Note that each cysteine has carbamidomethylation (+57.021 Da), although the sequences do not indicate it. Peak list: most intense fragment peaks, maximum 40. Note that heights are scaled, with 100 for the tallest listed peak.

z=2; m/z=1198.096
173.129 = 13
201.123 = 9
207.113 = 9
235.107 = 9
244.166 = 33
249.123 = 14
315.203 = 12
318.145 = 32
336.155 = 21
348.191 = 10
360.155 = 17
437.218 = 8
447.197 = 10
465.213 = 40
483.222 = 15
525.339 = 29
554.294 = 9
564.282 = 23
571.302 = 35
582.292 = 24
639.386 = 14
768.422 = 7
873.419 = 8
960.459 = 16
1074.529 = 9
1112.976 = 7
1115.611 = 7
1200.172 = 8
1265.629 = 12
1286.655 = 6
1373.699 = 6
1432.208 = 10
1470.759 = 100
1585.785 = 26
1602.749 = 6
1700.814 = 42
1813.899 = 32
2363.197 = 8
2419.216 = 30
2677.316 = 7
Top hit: SFTFVIDDPSGNSFIENPLAPK (very high, 99%)
Formula: C110H163N25O35; Theoretical neutral mass: 2394.1743 Da; Explained intensity: 70%; Backbone bonds with an ion: 14 of 21; Stretches of unproven order: S1-F2, S10-N12, S13-I15, P18-L19, P21-K22
Fragment annotation: 244.166 y(2), 315.203 y(3), 525.339 y(5), 639.386 y(6), 768.422 y(7), 1115.611 y(10), 1373.699 y(13), 1470.759 y(14), 1585.785 y(15), 1700.814 y(16), 1813.899 y(17), 235.107 b(2), 336.155 b(3), 483.222 b(4), 582.292 b(5), 318.145 b(3)-H2O, 465.213 b(4)-H2O, 564.282 b(5)-H2O, 207.113 a(2), 554.294 a(5), 249.123 int FT, 348.191 int TFV

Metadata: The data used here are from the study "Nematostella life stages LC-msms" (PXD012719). The sample was obtained from Nematostella vectensis. Enzyme: trypsin. Run on Q Exactive. Note that fragments of known charge are reported as if singly charged.